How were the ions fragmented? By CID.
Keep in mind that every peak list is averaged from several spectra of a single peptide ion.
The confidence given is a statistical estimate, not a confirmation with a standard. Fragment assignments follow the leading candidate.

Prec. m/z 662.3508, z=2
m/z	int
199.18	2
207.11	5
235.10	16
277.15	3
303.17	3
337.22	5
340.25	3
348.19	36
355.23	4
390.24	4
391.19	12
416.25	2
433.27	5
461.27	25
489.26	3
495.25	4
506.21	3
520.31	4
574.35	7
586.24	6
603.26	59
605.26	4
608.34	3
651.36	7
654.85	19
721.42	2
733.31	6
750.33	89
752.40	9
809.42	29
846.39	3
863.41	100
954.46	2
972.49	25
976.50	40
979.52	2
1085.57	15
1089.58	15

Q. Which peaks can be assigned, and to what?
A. 207.11: a2; 235.10: b2; 277.15: YL internal; 340.25: LII internal; 348.19: b3; 390.24: YLI internal; 391.19: y3; 433.27: a4; 461.27: b4; 506.21: y4; 574.35: b5; 586.24: y5-NH3; 603.26: y5; 721.42: b6; 733.31: y6-NH3; 750.33: y6; 846.39: y7-NH3; 863.41: y7; 976.50: y8; 1089.58: y9

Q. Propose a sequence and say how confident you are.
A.
- AYLIIFPDSER (99%)